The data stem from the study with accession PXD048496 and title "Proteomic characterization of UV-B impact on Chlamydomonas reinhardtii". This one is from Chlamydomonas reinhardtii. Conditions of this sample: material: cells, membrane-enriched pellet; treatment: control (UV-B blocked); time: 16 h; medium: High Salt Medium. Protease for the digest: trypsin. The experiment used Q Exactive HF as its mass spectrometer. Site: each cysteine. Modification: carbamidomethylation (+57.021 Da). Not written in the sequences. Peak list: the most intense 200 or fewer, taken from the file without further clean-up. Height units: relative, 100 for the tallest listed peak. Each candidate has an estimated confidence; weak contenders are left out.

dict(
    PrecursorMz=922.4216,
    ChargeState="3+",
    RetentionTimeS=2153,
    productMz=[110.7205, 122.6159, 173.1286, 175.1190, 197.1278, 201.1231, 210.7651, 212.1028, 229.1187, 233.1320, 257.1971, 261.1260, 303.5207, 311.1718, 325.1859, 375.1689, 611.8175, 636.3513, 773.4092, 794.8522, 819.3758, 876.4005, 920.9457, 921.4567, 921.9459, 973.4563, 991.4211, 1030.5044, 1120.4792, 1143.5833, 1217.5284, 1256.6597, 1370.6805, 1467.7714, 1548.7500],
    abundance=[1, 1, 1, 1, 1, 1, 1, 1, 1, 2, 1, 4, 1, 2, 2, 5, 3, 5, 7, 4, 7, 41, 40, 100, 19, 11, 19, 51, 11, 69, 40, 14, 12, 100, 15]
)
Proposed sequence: ISLDTNLCM[+15.9949]IKENPEDGPSCAATGR - 90%
Formula: C111H185N33O43S3
Precursor mass error: -1.3 ppm
Share of listed intensity explained: 24%
Protein match: SPX domain-containing protein (CHLRE_09g402775v5, A0A2K3DF66)
Protein's organism: Chlamydomonas reinhardtii
Neutral mass: 2764.243 Da
Order not fixed by the main ion series: I1-S2, L3-I10, K11-N13, P18-G24
Marked peaks:
173.1286,a2
175.1190,y1
201.1231,b2
794.8522,y15^2
819.3758,y8
876.4005,y9
991.4211,y10
1120.4792,y11
1217.5284,y12
1548.7500,b13
Likely co-fragmented peptide: M[+15.9949]LNPNIIGAEHYNIAR, 2+, precursor 921.47. Ions: b2 261.1260, b3 375.1689, y5 636.3513, y6 773.4092, y9 1030.5044, y13 1467.7714